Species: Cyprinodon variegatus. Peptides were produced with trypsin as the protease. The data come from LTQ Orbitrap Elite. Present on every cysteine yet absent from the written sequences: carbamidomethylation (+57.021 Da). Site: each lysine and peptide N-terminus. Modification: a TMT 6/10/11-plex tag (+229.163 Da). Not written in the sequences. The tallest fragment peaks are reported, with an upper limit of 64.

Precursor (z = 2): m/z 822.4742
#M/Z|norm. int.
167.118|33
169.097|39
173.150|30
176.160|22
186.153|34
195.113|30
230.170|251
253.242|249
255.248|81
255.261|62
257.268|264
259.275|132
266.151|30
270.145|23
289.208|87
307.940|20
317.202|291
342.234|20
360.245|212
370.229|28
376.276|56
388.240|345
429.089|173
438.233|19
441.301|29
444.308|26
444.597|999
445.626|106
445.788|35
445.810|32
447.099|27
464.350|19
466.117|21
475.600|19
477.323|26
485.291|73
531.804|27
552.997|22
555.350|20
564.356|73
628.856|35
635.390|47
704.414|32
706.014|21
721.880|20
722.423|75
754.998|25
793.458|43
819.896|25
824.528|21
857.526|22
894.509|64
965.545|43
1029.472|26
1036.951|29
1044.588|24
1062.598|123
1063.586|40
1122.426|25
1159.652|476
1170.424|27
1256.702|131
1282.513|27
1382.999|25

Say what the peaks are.
- y1 +K, 376.276
- y2 +T, 477.323
- y3 +S, 564.356
- y4 +A, 635.390
- y5 +S, 722.423
- y6 +A, 793.458
- y7 +T, 894.509
- y8 +A, 965.545
- y9 +P, 1062.598
- y9++, 531.804
- y10 +P, 1159.652
- y11 +P, 1256.702
- y11++, 628.856
- b1 +S, 317.202
- b2 +A, 388.240
- b3 +P, 485.291
- y5-H2O, 704.414
- y9-H2O, 1044.588
- b2-H2O, 370.229
- a1, 289.208
- a2, 360.245
- int PP-CO, 167.118
- int AP, 169.097
- int PP, 195.113
- int APP, 266.151
- int PAT, 270.145
- int PPATA, 438.233
- whole tag, 230.170

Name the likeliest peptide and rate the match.
SAPPPATASASTK, very high, 99%

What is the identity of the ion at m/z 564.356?
At m/z 564.356: y3, corresponding to the last 3 residues (STK), charge 1+.

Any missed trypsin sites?
Missed sites: 0.

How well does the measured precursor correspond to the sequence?
With a calculated m/z of 822.4721, the error comes to +2.6 ppm.